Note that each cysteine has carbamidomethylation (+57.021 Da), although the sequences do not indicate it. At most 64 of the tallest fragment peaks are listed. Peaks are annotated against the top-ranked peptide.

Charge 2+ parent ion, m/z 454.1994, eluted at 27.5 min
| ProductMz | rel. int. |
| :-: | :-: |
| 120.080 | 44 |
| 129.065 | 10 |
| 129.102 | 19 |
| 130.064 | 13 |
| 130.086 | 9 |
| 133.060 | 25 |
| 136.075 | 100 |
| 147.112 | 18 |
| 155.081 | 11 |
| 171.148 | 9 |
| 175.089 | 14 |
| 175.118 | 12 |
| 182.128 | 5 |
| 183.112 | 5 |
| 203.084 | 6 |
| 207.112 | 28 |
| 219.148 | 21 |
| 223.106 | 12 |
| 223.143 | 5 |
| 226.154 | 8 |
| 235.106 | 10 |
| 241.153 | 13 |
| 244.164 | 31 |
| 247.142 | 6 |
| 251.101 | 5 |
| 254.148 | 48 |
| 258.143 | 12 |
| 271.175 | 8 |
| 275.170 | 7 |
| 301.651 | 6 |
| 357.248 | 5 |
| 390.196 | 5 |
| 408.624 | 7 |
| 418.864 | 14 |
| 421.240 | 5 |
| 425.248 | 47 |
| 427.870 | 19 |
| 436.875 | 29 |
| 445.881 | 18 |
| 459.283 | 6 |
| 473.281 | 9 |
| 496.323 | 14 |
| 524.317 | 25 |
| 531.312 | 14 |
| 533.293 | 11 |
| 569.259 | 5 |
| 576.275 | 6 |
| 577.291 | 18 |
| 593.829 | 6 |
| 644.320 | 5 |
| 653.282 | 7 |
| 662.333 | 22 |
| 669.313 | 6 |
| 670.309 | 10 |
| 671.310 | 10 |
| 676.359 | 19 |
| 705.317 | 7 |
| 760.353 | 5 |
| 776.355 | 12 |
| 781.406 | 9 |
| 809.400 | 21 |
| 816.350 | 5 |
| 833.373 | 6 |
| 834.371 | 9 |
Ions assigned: {"y1-H2O": 129.102, "y1": 147.112, "a2": 175.089, "y2-NH3": 258.143, "y6": 776.355, "y1-NH3": 130.086, "y5": 705.317, "y2": 275.170, "y4": 576.275, "b2": 203.084, "y3": 390.196}
Possible sequences:
1) MAEWDQK - good
Modified residues: none; Formula: C39H58N10O13S; Monoisotopic mass: 906.3906 Da; Precursor error: -6.9 ppm; Bonds covered: 6 of 6; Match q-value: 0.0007; From protein: Isobutyryl-CoA dehydrogenase, mitochondrial (Acad8, Q9D7B6); Location: 62-68; Precursor neutral mass: 906.384 Da; Cleavage: one end was not made by the enzyme

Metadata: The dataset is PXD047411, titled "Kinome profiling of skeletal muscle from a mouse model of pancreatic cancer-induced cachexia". Organism: Mus musculus. Sample conditions: strain: C57BL/6J; material: quadriceps muscle; extract: multiplexed kinase inhibitor bead enrichment. Proteins were cut into peptides with trypsin. Measured on Q Exactive HF (HCD).